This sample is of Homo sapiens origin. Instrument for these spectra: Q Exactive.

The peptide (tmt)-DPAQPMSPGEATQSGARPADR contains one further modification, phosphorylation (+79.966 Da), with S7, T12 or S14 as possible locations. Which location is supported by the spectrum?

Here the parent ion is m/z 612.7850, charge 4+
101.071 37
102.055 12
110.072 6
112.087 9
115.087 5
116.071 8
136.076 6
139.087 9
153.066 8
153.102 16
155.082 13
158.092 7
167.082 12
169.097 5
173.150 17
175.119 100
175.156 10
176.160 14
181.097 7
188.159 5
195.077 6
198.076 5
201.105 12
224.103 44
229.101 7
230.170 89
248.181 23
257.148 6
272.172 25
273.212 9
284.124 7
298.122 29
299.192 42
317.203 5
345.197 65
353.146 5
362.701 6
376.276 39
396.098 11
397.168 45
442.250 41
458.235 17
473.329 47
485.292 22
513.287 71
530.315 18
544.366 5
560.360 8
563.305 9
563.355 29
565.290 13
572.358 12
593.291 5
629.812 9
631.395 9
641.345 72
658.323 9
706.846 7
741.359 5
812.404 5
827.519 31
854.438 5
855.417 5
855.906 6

The position is S7, as in (tmt)-DPAQPMS(ph)PGEATQSGARPADR. S7 fits y11++ at 565.290, y12++ at 629.812 and y13++ at 658.323; the alternative, T12, fails to. It is S7, and not S14, that fits y11++ at 565.290, y12++ at 629.812 and y13++ at 658.323.

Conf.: high, 99%
Fragment assignments: 101.07: imm. Q, 102.06: imm. E, 112.09: imm. R-NH3, 158.09: y1-NH3, 175.12: y1, 181.10: y3++, 230.17: tag ion, 284.12: internal PGE, 317.20: a1, 345.20: b1, 362.70: y7-H2O++, 396.10: internal PMS(ph), 442.25: b2, 458.24: y4, 485.29: a3, 513.29: b3, 565.29: y11++, 629.81: y12++, 641.35: b4, 658.32: y13++, 706.85: y14++, 741.36: y15-H3PO4++, 812.40: y8-NH3